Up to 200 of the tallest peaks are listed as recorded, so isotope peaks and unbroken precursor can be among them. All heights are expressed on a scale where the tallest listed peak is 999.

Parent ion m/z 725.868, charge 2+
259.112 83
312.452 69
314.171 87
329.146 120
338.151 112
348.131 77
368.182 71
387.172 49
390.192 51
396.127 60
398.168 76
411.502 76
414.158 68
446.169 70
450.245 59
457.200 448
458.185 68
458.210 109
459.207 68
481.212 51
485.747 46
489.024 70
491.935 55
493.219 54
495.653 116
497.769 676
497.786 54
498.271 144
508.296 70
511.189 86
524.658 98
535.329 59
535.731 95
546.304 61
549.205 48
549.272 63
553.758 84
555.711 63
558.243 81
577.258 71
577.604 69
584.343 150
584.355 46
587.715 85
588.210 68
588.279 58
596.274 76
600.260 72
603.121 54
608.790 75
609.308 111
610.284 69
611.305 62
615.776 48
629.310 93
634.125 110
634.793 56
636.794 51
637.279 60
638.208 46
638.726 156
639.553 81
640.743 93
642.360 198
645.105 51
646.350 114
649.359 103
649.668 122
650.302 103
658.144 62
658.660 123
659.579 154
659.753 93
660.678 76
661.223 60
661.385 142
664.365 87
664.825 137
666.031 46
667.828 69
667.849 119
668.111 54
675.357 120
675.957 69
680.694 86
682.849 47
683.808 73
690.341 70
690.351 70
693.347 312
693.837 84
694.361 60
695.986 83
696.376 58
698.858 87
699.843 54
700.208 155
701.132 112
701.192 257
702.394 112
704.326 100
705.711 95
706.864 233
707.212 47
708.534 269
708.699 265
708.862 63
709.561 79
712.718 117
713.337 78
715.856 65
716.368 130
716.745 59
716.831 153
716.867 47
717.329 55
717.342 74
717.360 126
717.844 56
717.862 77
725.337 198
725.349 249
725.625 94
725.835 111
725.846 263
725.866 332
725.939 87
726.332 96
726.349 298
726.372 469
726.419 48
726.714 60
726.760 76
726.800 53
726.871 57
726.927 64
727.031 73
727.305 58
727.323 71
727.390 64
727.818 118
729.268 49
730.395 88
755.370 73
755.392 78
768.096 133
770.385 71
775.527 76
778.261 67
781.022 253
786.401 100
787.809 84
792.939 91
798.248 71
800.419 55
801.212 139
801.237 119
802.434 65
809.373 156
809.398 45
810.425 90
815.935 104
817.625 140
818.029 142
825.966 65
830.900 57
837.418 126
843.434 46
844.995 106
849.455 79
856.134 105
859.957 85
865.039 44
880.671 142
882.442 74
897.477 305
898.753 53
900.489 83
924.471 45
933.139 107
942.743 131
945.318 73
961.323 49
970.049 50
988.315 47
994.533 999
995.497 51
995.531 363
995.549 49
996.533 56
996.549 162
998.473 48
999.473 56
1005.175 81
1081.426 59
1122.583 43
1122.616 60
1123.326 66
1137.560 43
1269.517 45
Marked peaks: 642.360 is y6; 800.419 is y8 +AS; 897.477 is y9 +P; 994.533 is y10 +P; 497.769 is y10++; 1122.583 is y11 +Q; 690.351 is y13++ +QE; 329.146 is b3 +AQE; 457.200 is b4 +Q; 809.373 is b8; 704.326 is b7-H2O; 717.360 is precursor-NH3++; 725.866 is precursor++; 314.171 is int(EAL); 498.271 is y10++ iso1; 717.862 is precursor-NH3++ iso1; 995.531 is y10 iso1; 996.533 is y10 iso2
Matches:
#1 AQEQPPASPEALRG, very likely
Elemental formula: C61H99N19O22; Backbone bonds with an ion: 6 of 13; Organism: Mus musculus; Precursor neutral mass: 1449.721 Da; Residues whose order the peaks leave open: Q2-E3, A7-S8, P9-G14

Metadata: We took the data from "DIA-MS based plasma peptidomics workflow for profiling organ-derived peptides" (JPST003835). Sample source (organism): Mus musculus. Experimental condition: material: liver; extract: endogenous peptide extract. Note that the peptides were measured with no protease digestion. Acquisition was done on timsTOF HT.